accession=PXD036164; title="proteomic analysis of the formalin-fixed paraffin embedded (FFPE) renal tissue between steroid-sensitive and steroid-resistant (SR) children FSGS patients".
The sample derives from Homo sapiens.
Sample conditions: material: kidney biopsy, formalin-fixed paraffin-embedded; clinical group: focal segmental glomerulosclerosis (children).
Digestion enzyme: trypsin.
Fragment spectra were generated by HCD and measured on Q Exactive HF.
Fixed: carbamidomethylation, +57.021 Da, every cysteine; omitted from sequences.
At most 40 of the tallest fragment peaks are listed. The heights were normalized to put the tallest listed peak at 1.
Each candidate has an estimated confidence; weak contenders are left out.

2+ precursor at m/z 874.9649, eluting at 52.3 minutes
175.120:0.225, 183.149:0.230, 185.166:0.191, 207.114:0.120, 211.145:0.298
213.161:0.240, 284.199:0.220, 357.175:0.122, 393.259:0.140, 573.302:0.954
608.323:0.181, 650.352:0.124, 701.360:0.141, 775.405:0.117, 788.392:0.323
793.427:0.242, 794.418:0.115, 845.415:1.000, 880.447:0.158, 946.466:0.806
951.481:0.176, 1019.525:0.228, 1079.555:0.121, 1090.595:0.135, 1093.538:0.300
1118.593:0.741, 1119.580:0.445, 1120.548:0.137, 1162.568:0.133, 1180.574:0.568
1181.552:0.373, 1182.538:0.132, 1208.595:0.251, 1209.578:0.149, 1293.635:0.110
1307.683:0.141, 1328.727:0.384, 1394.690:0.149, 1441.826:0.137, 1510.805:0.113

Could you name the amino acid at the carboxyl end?
Lysine, K.

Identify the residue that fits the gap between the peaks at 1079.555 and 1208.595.
The spacing comes out at 129.040. That corresponds to glutamate (E), residue mass 129.043.

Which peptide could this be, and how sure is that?
VLAASVEQATENFLEK
Probability correct: 99%

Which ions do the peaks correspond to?
650.352: y5 | 880.447: y7 | 951.481: y8 | 1079.555: y9 | 1208.595: y10 | 1394.690: y12 | 213.161: b2 | 284.199: b3 | 185.166: a2

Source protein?
Catenin alpha-1 (CTNNA1, P35221), residues 60 to 75.